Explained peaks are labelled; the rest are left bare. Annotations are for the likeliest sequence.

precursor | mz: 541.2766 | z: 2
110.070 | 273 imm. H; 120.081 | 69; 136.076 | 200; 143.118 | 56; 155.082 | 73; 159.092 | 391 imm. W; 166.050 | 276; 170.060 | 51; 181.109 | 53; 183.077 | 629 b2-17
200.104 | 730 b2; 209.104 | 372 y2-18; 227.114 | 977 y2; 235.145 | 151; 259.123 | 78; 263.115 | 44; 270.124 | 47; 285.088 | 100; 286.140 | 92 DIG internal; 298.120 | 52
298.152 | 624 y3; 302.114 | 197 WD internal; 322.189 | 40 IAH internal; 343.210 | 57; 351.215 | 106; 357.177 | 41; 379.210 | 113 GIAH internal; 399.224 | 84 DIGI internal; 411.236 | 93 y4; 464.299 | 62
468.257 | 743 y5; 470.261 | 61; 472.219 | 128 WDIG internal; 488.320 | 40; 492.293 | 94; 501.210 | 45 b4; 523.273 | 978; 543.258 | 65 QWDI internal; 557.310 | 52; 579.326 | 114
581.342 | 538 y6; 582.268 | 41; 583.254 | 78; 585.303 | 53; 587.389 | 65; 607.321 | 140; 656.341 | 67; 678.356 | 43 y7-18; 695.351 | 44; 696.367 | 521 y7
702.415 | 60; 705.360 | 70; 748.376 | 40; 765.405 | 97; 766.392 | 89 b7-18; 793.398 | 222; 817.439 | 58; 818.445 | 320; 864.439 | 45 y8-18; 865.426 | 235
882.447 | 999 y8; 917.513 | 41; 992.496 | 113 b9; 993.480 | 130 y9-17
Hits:
  AQWDIGIAHA (0.99)
Elemental formula: C49H72N14O14; Monoisotopic mass: 1080.5352 Da; Matched intensity: 64%; Bonds covered: 8 of 9; Source protein: Histone-lysine N-methyltransferase NSD3 (NSD3, Q9BZ95); Residues: 366-375; Species: Homo sapiens; Stretches of unproven order: A1-Q2

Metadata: Species: Homo sapiens. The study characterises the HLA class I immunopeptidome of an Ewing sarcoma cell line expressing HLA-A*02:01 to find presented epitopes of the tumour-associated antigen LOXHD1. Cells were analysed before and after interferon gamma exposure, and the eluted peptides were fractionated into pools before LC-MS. The sample: run type: fraction series; strain: SK-N-MC expressing HLA-A*02:01; material: cells; health: Ewing sarcoma; treatment: untreated; extract: HLA class I peptides (bb7.2 immunoprecipitation); fraction: 1. A protease was not used on the sample before the peptides were measured. These spectra were measured on Orbitrap Fusion.